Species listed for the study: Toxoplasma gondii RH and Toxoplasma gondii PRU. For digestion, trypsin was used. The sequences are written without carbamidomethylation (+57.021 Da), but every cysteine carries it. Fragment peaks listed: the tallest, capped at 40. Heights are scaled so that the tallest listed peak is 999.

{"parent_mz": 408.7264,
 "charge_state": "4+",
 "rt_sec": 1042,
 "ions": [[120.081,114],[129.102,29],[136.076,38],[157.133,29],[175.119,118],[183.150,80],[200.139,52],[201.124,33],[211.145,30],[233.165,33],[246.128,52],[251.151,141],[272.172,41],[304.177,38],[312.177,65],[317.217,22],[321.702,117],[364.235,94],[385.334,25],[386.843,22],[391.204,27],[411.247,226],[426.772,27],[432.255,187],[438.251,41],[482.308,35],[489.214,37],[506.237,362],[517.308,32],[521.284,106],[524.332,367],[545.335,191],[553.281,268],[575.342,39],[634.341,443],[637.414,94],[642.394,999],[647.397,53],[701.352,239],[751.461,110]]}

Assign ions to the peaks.
175.12 is y1, 251.15 is b2, 312.18 is y2, 364.24 is b3, 411.25 is y3, 524.33 is y4, 637.41 is y5, 751.46 is y6

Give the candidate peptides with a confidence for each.
IHLSSDEVNLLVHR (confident, 99%)